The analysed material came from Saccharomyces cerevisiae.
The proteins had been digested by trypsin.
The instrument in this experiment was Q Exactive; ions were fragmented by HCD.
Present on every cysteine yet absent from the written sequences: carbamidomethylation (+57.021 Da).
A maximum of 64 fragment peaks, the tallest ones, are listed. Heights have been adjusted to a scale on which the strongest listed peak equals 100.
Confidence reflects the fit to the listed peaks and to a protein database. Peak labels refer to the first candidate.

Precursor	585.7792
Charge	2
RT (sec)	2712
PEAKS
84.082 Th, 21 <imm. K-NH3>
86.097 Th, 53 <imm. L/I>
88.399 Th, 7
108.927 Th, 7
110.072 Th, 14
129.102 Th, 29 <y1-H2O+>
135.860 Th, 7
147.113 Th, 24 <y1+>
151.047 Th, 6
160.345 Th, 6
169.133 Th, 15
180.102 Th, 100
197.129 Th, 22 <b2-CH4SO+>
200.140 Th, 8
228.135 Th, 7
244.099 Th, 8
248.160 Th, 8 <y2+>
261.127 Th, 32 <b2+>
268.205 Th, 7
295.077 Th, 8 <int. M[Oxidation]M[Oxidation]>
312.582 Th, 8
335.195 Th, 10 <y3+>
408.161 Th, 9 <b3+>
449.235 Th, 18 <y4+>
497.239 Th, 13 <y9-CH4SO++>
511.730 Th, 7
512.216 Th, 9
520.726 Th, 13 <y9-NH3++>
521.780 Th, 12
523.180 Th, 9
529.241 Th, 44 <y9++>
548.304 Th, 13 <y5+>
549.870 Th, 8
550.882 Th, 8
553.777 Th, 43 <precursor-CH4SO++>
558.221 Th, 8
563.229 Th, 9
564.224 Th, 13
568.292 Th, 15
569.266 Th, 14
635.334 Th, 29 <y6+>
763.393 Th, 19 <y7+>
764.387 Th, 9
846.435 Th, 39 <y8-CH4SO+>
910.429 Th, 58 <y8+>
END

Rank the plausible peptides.
1) IM[Oxidation]M[Oxidation]QSVNSTK, probability 99%

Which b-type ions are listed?
b2 and b3.

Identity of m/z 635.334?
The ion observed at m/z 635.334 is y6+. It represents the last 6 residues (SVNSTK), charge 1+.

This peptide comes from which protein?
Anion/proton exchange transporter GEF1 (GEF1, P37020), residues 651 to 660.

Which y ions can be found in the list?
y1, y2, y3, y4, y5, y6, y7, y8 and y9.